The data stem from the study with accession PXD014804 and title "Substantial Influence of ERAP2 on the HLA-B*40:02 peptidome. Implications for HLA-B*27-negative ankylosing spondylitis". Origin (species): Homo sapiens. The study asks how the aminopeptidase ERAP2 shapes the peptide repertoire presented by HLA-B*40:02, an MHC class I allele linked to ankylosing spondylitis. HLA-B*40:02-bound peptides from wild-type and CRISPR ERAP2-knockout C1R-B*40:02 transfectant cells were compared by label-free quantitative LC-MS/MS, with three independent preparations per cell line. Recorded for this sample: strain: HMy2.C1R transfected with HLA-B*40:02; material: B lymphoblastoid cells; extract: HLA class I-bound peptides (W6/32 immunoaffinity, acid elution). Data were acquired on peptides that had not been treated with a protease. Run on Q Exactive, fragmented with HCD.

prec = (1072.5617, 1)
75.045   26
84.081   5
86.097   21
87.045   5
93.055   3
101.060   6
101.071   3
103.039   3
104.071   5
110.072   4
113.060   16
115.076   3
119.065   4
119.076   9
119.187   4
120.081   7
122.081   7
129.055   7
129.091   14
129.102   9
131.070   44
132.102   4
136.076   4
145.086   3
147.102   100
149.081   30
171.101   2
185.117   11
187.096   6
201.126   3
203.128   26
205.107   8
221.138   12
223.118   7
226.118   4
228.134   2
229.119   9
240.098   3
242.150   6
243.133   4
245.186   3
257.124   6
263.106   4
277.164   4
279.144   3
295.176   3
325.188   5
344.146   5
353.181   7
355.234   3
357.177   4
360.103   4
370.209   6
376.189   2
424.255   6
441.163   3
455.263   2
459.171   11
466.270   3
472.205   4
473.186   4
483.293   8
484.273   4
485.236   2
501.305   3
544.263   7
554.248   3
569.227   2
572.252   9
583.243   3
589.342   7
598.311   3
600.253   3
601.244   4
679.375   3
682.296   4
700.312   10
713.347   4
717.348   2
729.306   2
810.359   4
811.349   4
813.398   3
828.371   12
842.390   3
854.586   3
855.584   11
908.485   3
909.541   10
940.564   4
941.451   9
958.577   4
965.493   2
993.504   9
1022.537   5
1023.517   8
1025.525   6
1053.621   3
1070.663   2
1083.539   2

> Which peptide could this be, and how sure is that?
1. VEDDIQQLL (0.90)

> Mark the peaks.
86.097 -> imm L/I; 101.071 -> imm Q; 132.102 -> y1; 201.126 -> a2; 229.119 -> b2; 245.186 -> y2; 344.146 -> b3; 355.234 -> y3-H2O; 441.163 -> b4-H2O; 459.171 -> b4; 483.293 -> y4-H2O; 484.273 -> y4-NH3; 501.305 -> y4; 544.263 -> a5; 554.248 -> b5-H2O; 572.252 -> b5; 682.296 -> b6-H2O; 700.312 -> b6; 810.359 -> b7-H2O; 811.349 -> b7-NH3; 828.371 -> b7; 941.451 -> b8

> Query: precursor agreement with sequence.
m/z (calc) = 1072.5521; error = +9.0 ppm.

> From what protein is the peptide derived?
26S proteasome regulatory subunit 7 (PSMC2, P35998), residues 48 to 56.

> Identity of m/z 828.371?
The ion b7 gives the peak at m/z 828.371; it corresponds to the first 7 residues (VEDDIQQ), charge 1+.

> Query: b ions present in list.
b2, b3, b4, b5, b6, b7 and b8.